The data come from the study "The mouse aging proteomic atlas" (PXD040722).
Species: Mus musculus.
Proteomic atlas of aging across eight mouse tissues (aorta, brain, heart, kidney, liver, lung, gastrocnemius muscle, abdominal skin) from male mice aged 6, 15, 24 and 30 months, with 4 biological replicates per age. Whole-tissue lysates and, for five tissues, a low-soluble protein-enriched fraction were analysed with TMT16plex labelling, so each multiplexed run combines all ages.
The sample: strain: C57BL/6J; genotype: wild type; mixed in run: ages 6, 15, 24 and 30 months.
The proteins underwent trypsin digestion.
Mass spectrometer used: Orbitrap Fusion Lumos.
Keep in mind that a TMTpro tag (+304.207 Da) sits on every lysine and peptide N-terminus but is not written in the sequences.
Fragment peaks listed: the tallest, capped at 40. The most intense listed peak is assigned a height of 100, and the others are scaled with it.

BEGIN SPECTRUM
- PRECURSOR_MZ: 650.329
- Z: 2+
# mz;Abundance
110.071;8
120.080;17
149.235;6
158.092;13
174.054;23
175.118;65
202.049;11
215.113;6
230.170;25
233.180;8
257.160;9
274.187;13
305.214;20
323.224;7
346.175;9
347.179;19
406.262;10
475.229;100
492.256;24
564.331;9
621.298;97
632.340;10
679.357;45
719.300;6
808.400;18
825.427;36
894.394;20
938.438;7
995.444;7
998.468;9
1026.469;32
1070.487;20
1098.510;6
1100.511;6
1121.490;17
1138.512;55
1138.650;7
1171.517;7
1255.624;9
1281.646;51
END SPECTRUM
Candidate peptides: {"TGTDEW(diox)VR": "fairly high, 90%"}
Modified residues: dioxidation on W6; Chemical formula: C49[13C]7H87N13[15N]2O20; Calculated monoisotopic mass: 1298.6427 Da; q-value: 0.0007; Taxon: Mus musculus
Annotation:
y1	175.118
y2	274.187
y3	492.256
y4	621.298
y7	894.394
b1	406.262
b3	564.331
b4	679.357
b5	808.400
b6	1026.469
y1-NH3	158.092
y2-NH3	257.160
y3-NH3	475.229
y5-NH3	719.300
a6	998.468
tag ion	305.214